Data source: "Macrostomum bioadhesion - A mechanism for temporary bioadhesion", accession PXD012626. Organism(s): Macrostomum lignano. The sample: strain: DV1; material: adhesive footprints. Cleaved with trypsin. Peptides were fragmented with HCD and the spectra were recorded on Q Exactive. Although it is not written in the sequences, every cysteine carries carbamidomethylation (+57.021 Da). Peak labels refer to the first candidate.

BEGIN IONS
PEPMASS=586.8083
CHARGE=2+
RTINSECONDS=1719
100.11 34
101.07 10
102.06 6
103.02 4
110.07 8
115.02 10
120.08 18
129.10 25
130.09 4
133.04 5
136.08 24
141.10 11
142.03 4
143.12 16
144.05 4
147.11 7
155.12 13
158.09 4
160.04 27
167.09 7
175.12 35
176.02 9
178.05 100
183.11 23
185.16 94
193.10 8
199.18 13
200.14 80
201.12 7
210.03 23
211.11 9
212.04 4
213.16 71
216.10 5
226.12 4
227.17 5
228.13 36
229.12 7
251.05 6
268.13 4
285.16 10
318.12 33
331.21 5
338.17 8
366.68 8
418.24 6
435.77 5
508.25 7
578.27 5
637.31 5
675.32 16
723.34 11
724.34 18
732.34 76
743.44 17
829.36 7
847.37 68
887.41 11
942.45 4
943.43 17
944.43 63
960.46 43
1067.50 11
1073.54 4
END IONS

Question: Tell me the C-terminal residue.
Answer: Arginine (R).

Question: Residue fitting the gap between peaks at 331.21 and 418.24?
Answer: Gap of 87.03 observed, consistent with residue mass 87.03 for serine (S).

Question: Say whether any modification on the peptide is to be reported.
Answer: No modifications to list.

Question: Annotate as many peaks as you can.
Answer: [(175.12, "y1"), (331.21, "y3"), (418.24, "y4"), (578.27, "y5"), (675.32, "y6"), (338.17, "y6^2"), (732.34, "y7"), (366.68, "y7^2"), (847.37, "y8"), (960.46, "y9"), (1073.54, "y10"), (213.16, "b2"), (158.09, "y1-NH3"), (829.36, "y8-H2O"), (942.45, "y9-H2O"), (943.43, "y9-NH3"), (185.16, "a2"), (133.04, "C(cam) immonium")]

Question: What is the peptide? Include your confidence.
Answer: VLIDGPCSGVR
Chance of being right: 0.99

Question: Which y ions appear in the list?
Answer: y1, y3, y4, y5, y6, y7, y8, y9 and y10.

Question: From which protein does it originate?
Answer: Large ribosomal subunit protein eL14 (A0A1I8HNV9), residues 37 to 47 (other genes whose proteins hold it: 3).

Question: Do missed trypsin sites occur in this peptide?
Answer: None.

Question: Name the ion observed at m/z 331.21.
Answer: The peak at m/z 331.21 is the ion y3, which here means the last 3 residues (GVR), charge 1+.